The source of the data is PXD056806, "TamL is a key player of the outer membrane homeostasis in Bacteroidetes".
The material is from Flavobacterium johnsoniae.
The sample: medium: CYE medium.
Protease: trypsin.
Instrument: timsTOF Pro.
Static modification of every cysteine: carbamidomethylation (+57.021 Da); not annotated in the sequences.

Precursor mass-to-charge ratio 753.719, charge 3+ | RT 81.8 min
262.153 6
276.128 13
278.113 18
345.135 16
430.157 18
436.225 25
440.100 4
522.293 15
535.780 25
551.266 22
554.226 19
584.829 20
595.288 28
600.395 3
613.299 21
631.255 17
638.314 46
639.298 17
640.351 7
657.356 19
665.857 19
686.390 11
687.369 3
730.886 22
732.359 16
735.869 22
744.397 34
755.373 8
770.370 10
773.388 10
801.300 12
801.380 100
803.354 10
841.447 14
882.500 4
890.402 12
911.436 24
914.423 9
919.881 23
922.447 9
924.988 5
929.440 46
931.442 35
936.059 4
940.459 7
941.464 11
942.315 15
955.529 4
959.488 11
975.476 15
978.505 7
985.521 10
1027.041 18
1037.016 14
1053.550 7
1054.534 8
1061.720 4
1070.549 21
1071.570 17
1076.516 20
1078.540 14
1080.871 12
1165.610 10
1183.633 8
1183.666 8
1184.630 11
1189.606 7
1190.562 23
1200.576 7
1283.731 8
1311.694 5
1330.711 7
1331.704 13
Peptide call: DKITWEPSILFQYFDQTK
Est. probability: 0.90
Mods: none
Formula: C107H155N23O31
Explained intensity: 37%
Backbone bonds with an ion: 6 of 17
Protein match: Type IX secretion system membrane protein PorP/SprF (BKM63_09380, A0A1J7BT27)
Taxon: Flavobacterium johnsoniae
Annotated peaks: 638.314 y5, 801.380 y6, 929.440 y7, 1076.516 y8, 1189.606 y9, 595.288 y9^2+, 773.388 b6, 1070.549 b9, 535.780 b9^2+, 1183.633 b10, 1330.711 b11, 665.857 b11^2+, 911.436 y7-H2O, 755.373 b6-H2O, 940.459 b8-NH3, 1165.610 b10-H2O, 554.226 QYFD internal, 686.390 PSILFQ internal, 1184.630 b10 isotope